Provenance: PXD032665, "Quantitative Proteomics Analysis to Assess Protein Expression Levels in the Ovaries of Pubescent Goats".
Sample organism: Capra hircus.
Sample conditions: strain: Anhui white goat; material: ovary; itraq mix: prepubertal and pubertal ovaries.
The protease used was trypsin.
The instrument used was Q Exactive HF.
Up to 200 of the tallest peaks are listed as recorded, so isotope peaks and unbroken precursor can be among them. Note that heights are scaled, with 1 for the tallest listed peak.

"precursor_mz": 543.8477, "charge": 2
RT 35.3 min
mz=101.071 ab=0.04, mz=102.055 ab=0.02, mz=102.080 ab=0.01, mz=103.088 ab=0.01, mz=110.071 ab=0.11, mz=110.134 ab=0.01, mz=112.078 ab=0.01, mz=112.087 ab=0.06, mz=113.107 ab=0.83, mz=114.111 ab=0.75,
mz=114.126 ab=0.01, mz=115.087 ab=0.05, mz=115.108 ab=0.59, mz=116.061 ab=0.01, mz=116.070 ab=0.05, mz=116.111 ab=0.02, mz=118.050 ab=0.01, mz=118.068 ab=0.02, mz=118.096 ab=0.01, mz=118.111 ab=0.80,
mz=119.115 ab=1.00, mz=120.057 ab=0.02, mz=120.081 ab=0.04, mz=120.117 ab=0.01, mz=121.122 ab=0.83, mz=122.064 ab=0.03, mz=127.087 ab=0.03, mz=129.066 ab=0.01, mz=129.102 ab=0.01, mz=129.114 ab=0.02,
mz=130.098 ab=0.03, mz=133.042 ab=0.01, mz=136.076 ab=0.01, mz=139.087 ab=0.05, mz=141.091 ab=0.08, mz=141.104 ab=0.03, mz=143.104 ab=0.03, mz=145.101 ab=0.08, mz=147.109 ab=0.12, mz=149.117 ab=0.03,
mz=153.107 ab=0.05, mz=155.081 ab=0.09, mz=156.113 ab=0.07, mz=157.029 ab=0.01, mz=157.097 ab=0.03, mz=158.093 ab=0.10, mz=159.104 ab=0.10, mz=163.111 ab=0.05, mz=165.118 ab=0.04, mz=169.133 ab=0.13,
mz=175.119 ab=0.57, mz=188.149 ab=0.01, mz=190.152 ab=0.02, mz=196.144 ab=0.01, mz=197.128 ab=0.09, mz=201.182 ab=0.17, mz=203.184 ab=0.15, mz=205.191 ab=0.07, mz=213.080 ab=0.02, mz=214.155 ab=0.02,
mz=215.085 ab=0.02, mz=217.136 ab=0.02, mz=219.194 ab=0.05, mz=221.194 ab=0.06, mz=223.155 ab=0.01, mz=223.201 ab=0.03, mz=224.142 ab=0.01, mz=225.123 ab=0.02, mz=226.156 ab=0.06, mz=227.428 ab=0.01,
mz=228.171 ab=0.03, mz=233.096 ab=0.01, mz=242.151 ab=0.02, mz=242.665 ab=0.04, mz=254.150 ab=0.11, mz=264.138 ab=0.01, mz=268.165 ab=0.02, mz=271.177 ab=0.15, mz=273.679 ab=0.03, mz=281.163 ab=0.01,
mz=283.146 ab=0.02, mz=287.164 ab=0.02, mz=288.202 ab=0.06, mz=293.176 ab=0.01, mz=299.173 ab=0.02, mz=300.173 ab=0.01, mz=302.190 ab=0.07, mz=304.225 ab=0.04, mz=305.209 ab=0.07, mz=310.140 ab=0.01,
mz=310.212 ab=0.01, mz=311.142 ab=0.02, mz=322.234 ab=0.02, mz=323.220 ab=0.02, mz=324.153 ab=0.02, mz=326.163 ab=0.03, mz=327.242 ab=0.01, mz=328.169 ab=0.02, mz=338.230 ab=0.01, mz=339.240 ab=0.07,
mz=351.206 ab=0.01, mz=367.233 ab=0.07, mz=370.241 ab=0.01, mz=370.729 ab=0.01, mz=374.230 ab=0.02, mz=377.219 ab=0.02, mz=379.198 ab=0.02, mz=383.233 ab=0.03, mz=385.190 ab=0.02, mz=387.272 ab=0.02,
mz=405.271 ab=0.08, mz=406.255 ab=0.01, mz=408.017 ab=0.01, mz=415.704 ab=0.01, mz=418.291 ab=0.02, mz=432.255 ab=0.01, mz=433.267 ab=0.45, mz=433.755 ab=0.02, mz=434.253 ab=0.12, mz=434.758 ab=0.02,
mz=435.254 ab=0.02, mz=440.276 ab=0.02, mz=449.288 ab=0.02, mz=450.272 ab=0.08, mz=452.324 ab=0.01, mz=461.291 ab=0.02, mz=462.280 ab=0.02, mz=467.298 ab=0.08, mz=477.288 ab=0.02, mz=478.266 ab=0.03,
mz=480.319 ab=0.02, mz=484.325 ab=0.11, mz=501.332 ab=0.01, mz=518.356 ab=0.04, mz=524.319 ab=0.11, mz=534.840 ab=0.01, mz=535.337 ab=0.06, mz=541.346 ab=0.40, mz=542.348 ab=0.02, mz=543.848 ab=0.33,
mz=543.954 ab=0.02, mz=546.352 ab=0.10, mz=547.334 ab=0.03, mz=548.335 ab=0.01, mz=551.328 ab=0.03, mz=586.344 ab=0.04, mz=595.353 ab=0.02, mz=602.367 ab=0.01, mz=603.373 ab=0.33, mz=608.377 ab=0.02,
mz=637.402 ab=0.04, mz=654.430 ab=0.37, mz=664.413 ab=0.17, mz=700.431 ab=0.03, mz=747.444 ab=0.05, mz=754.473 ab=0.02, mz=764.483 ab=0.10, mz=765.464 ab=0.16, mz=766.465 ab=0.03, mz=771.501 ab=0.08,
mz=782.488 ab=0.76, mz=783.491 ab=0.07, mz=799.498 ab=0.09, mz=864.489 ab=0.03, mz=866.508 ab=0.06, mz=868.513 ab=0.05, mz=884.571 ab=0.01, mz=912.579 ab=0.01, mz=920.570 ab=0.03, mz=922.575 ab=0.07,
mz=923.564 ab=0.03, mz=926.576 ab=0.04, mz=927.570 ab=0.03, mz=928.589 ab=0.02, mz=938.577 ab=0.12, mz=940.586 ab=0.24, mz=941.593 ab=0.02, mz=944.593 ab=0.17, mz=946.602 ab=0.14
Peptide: [iTRAQ8plex]-QLGPVLR (98%)
Chemical formula: C42[13C]7H87N14[15N]O12 | Calculated monoisotopic mass: 1085.6864 Da | Mass error: -5.1 ppm | Explained intensity: 59% | Backbone bonds with an ion: 6 of 6 | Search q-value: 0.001 | Residues the ladder does not order: none
Marked peaks: 101.071 is imm Q | 112.087 is imm R-NH3 | 113.107 is tag reporter | 114.111 is tag reporter | 115.108 is tag reporter | 116.111 is tag reporter | 118.111 is tag reporter | 119.115 is tag reporter | 120.117 is tag reporter | 121.122 is tag reporter | 129.114 is imm R | 158.093 is y1-NH3 | 175.119 is y1 | 242.665 is y4++ | 254.150 is internal-GPV | 268.165 is internal-LGP | 271.177 is y5++ | 288.202 is y2 | 310.212 is internal-PVL | 367.233 is internal-LGPV | 370.241 is y3-NH3 | 387.272 is y3 | 405.271 is a1 | 433.267 is b1 | 467.298 is y4-NH3 | 484.325 is y4 | 518.356 is a2 | 524.319 is y5-NH3 | 534.840 is p-H2O++ | 535.337 is p-NH3++ | 541.346 is y5 | 542.348 is y5 isotope | 543.848 is p++ | 546.352 is b2 | 586.344 is b3-NH3 | 603.373 is b3 | 637.402 is y6-NH3 | 654.430 is y6 | 700.431 is b4 | 771.501 is a5 | 799.498 is b5 | 912.579 is b6